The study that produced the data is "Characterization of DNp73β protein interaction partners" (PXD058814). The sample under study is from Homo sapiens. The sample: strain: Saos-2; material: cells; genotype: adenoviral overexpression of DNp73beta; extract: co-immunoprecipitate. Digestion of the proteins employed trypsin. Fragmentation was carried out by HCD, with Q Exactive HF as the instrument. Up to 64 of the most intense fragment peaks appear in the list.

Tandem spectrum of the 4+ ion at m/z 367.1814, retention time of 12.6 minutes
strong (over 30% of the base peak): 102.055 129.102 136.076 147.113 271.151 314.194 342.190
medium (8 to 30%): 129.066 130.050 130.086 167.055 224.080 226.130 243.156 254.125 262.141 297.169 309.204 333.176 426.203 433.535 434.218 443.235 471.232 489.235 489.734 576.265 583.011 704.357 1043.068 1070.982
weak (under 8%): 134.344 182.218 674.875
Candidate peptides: {"RNAEQYKDQADK": "99%"}
Mods: none | Calculated mass: 1464.6957 Da | Intensity explained: 79% | Bonds covered: 9 of 11 | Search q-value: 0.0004 | Protein match: Myosin-9 (MYH9, P35579) | Location: 1856-1867 | Protein's organism: Homo sapiens | Order not fixed by the main ion series: R1-N2, D8-Q9
Peak assignments:
102.055,E immonium
129.102,y1-H2O
130.086,y1-NH3
136.076,Y immonium
147.113,y1
243.156,a2
254.125,b2-NH3
262.141,y2
271.151,b2
314.194,a3
333.176,y3
342.190,b3
434.218,y7^2
443.235,a4
471.232,b4
489.235,y8-H2O^2
489.734,y8-NH3^2
576.265,y5
704.357,y6